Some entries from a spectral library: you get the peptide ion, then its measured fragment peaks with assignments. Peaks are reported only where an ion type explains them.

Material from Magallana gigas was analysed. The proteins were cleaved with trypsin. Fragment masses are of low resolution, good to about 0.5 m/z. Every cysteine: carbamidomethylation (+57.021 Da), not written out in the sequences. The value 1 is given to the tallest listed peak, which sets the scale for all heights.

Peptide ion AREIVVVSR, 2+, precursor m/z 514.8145
```text
pk 855.4 0.11 b8 M+1
pk 854.5 0.18 b8
pk 836.5 0.06 b8-18
pk 802.4 0.18 y7 M+1
pk 801.5 0.46 y7
pk 783.4 0.07 y7-18
pk 768.5 0.12 b7 M+1
pk 767.5 0.28 b7
pk 673.4 0.08 y6 M+1
pk 672.5 0.27 y6
pk 669.4 0.08 b6 M+1
pk 668.4 0.24 b6
pk 569.3 0.12 b5
pk 560.4 0.10 y5 M+1
pk 559.3 0.30 y5
pk 505.5 1.00 parent-18(2+)
pk 479.5 0.38 y8(2+)
pk 461.4 0.08 y4 M+1
pk 460.3 0.21 y4
pk 453.4 0.08 b4-17
pk 361.3 0.08 y3
pk 357.3 0.07 b3
pk 245.2 0.09 y2-17
pk 228.2 0.11 b2
pk 211.1 0.14 b2-17
pk 175.1 0.11 y1
```
Estimated confidence: 0.99

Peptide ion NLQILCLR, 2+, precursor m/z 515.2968
```text
pk 855.4 0.07 b7
pk 803.4 0.14 y6 M+1
pk 802.4 1.00 y6
pk 742.4 0.06 b6
pk 675.4 0.09 y5 M+1
pk 674.4 0.79 y5
pk 582.3 0.27 b5
pk 565.3 0.10 b5-17
pk 562.3 0.07 y4 M+1
pk 561.3 0.65 y4
pk 506.5 0.53 parent-18(2+)
pk 469.3 0.37 b4
pk 458.3 0.13 y7(2+)
pk 449.2 0.06 y3 M+1
pk 448.3 0.47 y3
pk 401.8 0.21 y6(2+)
pk 356.3 0.32 b3
pk 288.3 0.09 y2
pk 228.1 0.22 b2
pk 200.2 0.22 a2
```
Estimated confidence: 0.99

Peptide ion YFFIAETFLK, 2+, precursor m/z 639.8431
```text
pk 1132.6 0.05 b9
pk 1115.6 0.03 y9
pk 969.5 0.28 y8 M+1
pk 968.5 1.00 y8
pk 822.5 0.12 y7 M+1
pk 821.5 0.39 y7
pk 771.5 0.06 b6
pk 709.4 0.13 y6 M+1
pk 708.5 0.59 y6
pk 631.1 0.18 parent-18(2+)
pk 619.4 0.10 y5-18
pk 571.3 0.15 b4
pk 543.3 0.11 a4
pk 508.4 0.09 y4
pk 484.9 0.06 y8(2+)
pk 459.3 0.05 b3 M+1
pk 458.3 0.25 b3
pk 407.4 0.05 y3
pk 311.2 0.27 b2
pk 283.2 0.34 a2
```
Estimated confidence: 0.99

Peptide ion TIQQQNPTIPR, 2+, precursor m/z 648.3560
```text
pk 1025.5 0.47 b9 M+1
pk 1024.5 1.00 b9
pk 1008.6 0.05 b9-17 M+1
pk 1007.5 0.23 b9-17
pk 954.5 0.06 y8 M+1
pk 953.5 0.15 y8
pk 911.4 0.08 b8
pk 826.4 0.04 y7 M+1
pk 825.4 0.09 y7
pk 810.5 0.04 b7
pk 714.3 0.08 b6 M+1
pk 713.3 0.21 b6
pk 698.6 0.06 y6 M+1
pk 697.4 0.23 y6
pk 639.0 0.64 parent-18(2+)
pk 599.3 0.11 b5
pk 584.4 0.08 y5 M+1
pk 583.3 0.41 y5
pk 541.4 0.62 y9(2+)
pk 532.5 0.27 y9-18(2+)
pk 385.4 0.10 y3
pk 272.2 0.90 y2
```
Estimated confidence: 0.99

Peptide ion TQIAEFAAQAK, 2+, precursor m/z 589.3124
```text
pk 948.5 0.31 y9
pk 835.5 0.44 y8
pk 764.4 0.17 y7
pk 761.2 0.20 b7
pk 744.4 0.12 b7-17
pk 635.5 0.19 y6
pk 580.6 1.00 parent-18(2+)
pk 543.3 0.14 b5
pk 488.3 0.11 y5
pk 417.3 0.20 y4
pk 414.3 0.20 b4
pk 396.2 0.13 b4-18
pk 343.3 0.24 b3
pk 230.1 0.36 b2
```
Estimated confidence: 0.99